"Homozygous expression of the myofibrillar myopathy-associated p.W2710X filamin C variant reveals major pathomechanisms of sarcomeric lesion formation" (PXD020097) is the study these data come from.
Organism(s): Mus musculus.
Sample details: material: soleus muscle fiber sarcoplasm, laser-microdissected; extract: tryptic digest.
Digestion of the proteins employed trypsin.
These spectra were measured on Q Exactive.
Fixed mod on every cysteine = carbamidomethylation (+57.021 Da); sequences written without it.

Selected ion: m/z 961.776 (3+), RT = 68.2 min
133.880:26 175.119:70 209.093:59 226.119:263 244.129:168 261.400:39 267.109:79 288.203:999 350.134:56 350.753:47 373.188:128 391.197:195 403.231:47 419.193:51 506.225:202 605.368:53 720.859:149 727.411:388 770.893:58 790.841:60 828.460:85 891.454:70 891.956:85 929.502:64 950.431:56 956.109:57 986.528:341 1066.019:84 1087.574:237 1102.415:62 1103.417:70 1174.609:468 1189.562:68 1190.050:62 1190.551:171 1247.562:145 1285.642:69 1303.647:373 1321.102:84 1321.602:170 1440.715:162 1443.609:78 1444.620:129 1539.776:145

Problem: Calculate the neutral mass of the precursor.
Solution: Neutral mass = 3 × (m/z − 1.00728) = 2882.306 Da.

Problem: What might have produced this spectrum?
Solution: DKFDSCSFDLEVHESTGTTPNIDIR - almost certain

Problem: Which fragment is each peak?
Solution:
- y1 +R, 175.119
- y2 +I, 288.203
- y3 +D, 403.231
- y6 +PNI, 727.411
- y7 +T, 828.460
- y8 +T, 929.502
- y9 +G, 986.528
- y10 +T, 1087.574
- y11 +S, 1174.609
- y12 +E, 1303.647
- y13 +H, 1440.715
- y13^2, 720.859
- y14 +V, 1539.776
- y16^2 +LE, 891.454
- y19^2 +SFD, 1066.019
- b2 +DK, 244.129
- b3 +F, 391.197
- b4 +D, 506.225
- b9, 1102.415
- b12 +LEV, 1443.609
- b13^2 +H, 790.841
- y12-18, 1285.642
- b2-18, 226.119
- b3-18, 373.188
- HE internal, 267.109
- FDS internal, 350.134
- y16^2 M+1, 891.956
- b9 M+1, 1103.417
- b12 M+1, 1444.620

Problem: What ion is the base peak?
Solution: The signal at m/z 288.203 corresponds to y2, namely the last 2 residues (IR), charge 1+.

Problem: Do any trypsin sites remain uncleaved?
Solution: No cut occurred after K2, so the count is 1.

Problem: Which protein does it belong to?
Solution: Myosin-binding protein C, slow-type (Mybpc1, A0A571BEN1), residues 135 to 159.

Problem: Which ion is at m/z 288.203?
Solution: The ion y2 gives the peak at m/z 288.203; it corresponds to the last 2 residues (IR), charge 1+.